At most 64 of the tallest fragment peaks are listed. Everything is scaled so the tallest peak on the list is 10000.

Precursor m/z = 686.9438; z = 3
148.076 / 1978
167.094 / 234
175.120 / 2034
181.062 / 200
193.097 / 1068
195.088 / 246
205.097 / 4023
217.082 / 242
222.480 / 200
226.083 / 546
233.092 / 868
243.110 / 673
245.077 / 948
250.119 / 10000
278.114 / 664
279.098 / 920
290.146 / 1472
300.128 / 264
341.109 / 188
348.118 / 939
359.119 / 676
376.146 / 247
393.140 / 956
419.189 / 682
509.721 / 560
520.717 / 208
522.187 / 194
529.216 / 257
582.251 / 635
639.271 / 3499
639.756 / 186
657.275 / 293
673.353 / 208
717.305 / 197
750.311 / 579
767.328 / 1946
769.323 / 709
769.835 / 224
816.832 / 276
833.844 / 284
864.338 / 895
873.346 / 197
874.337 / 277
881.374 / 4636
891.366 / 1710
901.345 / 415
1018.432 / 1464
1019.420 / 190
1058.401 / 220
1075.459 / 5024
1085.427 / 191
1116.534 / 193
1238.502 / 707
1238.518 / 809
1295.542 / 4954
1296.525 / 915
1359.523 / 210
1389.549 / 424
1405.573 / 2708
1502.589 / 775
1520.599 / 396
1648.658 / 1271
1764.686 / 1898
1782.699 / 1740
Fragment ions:
mz,ion
175.12,y1 +R
290.15,y2 +D
419.19,y3 +E
582.25,y4 +Y
639.27,y5 +G
767.33,y6 +Q
881.37,y7 +N
1018.43,y8 +H
509.72,y8^2
1075.46,y9 +G
1238.52,y10 +Y
1295.54,y11 +G
769.32,y13^2 +NQ
833.84,y14^2 +E
891.37,y15^2 +D
278.11,b2 +[+57.0215]-GY
393.14,b3 +D
522.19,b4 +E
750.31,y6-17
864.34,y7-17
639.76,y11-17^2
1405.57,y12-18
1520.60,y13-17
1648.66,y14-18
1764.69,y15-17
250.12,a2
167.09,int GH-28
195.09,int GH
217.08,int DE-28
243.11,int NQ
245.08,int DE
279.10,int YD
300.13,int NQG
341.11,int DEN-18
359.12,int DEN
Candidate sequences:
- [+57.0215]-GYDENQGYGHNQGYEDR - 70%
Neutral mass: 2057.810 Da

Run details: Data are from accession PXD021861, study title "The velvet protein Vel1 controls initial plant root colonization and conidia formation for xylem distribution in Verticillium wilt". The sample derives from Verticillium dahliae JR2. Conditions of this sample: strain: JR2; material: mycelium; medium: potato dextrose medium; time: 72 h growth; extract: GFP-Trap affinity pull-down. Proteins were proteolysed with trypsin. MS used: Q Exactive HF. The software merged each recognised isotope cluster into one peak at charge 1.